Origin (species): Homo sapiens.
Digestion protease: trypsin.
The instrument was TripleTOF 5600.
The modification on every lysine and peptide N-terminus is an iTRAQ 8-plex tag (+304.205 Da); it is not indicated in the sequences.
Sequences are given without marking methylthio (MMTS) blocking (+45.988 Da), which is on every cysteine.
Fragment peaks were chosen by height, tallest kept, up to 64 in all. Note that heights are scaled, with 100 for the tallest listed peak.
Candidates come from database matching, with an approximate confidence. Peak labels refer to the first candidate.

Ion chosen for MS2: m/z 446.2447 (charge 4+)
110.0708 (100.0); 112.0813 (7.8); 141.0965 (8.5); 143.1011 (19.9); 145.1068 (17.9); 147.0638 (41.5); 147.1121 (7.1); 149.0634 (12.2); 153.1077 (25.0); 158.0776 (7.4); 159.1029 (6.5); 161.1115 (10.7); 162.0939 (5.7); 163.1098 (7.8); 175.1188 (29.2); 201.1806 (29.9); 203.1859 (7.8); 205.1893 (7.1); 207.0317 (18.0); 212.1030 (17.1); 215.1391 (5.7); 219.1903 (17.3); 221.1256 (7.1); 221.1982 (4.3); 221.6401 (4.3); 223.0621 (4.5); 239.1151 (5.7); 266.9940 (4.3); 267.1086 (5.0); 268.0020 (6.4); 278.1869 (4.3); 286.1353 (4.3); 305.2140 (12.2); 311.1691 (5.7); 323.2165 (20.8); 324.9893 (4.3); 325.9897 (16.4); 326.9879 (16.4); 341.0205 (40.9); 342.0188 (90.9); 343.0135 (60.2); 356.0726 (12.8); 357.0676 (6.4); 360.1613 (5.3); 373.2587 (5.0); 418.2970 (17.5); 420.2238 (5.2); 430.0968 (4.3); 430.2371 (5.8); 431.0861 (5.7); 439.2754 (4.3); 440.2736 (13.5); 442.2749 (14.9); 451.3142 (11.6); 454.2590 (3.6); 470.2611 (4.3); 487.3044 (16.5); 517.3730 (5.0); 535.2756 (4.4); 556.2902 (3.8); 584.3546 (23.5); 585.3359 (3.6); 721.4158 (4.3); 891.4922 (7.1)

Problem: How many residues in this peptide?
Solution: It contains 12 residues.

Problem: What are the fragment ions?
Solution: y1 175.1188, y3 373.2587, y4 487.3044, y5 584.3546, y6 721.4158, b1 442.2749, b1 2+ 221.6401, b2 2+ 278.1869, p 2+ 891.4922, imm. H 110.0708, intact tag 305.2140

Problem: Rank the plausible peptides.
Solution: HLETFEHPNVVR
Confidence in the match: 99%

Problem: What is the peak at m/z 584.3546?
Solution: m/z 584.3546 is labelled y5, which refers to the last 5 residues (PNVVR), charge 1+.

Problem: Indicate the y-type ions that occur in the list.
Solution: y1, y3, y4, y5 and y6.

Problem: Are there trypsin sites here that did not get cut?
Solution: No site was missed.

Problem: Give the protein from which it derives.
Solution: Cyclin-dependent kinase 6 (CDK6, Q00534), residues 67 to 78.